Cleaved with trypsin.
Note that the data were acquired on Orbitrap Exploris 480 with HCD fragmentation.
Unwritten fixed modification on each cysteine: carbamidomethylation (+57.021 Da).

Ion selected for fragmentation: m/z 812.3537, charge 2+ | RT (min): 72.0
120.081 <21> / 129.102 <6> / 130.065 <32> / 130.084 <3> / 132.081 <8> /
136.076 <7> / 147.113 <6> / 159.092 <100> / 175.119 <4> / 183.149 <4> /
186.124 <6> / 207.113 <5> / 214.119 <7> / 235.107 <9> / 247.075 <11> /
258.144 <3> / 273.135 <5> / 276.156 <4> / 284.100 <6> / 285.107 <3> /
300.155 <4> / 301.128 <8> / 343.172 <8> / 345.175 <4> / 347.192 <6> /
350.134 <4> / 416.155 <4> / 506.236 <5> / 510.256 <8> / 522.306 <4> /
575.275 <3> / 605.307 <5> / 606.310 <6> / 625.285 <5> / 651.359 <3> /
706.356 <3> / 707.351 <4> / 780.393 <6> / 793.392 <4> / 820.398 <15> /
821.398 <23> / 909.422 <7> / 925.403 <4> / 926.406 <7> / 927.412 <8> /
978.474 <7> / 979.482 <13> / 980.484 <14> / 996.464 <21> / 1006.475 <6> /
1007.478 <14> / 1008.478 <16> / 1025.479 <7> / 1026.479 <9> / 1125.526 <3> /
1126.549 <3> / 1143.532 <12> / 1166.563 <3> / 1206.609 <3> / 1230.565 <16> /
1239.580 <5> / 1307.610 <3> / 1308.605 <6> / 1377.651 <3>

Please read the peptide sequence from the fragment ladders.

The 2+ precursor ion, m/z 812.3537, has neutral mass 1622.693 Da.

y series from the C-terminal end, starting value H2O + H+ (19.018):
y1 175.119: +156.101 = R
y? 522.306: +347.187 = residues left unassigned
y? 780.393: +258.087 = tentatively E + E
y? 909.422: +129.029 = E
y? 996.464: +87.042 = S
y? 1143.532: +147.068 = F
y? 1230.565: +87.033 = S
y? 1377.651: +147.086 = F
Taking the last y ion from MH+ leaves 246.05 = possibly D + M

Combined: {246.05}FSFSE{258.087}{347.187}R. These steps give only the mass of each gap.

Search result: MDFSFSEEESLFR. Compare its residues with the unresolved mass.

MD accounts for the 246.05 gap (calc. 246.067).
EE accounts for the 258.087 gap (calc. 258.085).
SLF accounts for the 347.187 gap (calc. 347.185).
The peptide's calculated mass is 1622.692 Da.

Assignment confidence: near certain, 99%
Ion assignments: 120.081 (imm F), 175.119 (y1), 247.075 (b2), 522.306 (y4), 780.393 (y6), 909.422 (y7), 996.464 (y8), 1125.526 (y9-H2O), 1143.532 (y9), 1230.565 (y10), 1377.651 (y11)